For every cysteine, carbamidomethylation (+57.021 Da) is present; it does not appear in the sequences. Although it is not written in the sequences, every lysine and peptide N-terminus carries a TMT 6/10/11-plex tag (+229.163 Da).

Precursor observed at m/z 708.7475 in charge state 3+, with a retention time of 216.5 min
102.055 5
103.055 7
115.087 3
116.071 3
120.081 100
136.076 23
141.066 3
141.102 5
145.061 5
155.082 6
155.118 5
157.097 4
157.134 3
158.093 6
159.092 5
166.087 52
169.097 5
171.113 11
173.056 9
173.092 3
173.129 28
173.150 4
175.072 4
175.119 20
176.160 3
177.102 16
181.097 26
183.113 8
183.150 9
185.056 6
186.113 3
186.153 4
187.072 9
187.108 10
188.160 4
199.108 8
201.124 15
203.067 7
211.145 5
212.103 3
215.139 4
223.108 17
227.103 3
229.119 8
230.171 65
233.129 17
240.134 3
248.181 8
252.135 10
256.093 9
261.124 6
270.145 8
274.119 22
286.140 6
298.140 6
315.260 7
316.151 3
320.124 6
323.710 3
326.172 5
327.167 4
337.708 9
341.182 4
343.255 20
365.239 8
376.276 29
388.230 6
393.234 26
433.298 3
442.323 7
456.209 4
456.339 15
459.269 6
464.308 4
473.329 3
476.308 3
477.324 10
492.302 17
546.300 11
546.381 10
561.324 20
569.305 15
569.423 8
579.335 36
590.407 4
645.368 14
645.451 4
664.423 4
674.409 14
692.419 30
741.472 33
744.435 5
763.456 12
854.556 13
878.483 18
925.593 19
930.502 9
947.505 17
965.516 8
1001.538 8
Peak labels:
y1 +R 175.119
y4 +GGV 388.230
y5 +A 459.269
y6 +S 546.300
y7 +V 645.368
y8 +V 744.435
y10 +GE 930.502
y11 +A 1001.538
b1 +L 343.255
b2 +L 456.339
b3 +L 569.423
b5 +GD 741.472
b6 +L 854.556
b7 +A 925.593
y1-NH3 158.093
a1 315.260
immonium E 102.055
tag ion 230.171
ID: LLLGDLAPTAGEVVSAGGVR (prob. 99%)
PTMs: only the fixed ones | Molecular formula: C91[13C]4H163N24[15N]O29 | Calculated monoisotopic mass: 2123.2153 Da | Precursor error: +2.5 ppm | Matched intensity: 23%

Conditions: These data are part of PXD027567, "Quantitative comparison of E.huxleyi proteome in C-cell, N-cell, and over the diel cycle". Species: Emiliania huxleyi. Protease for the digest: trypsin. Tandem mass spectra were obtained on Q Exactive HF by means of HCD fragmentation.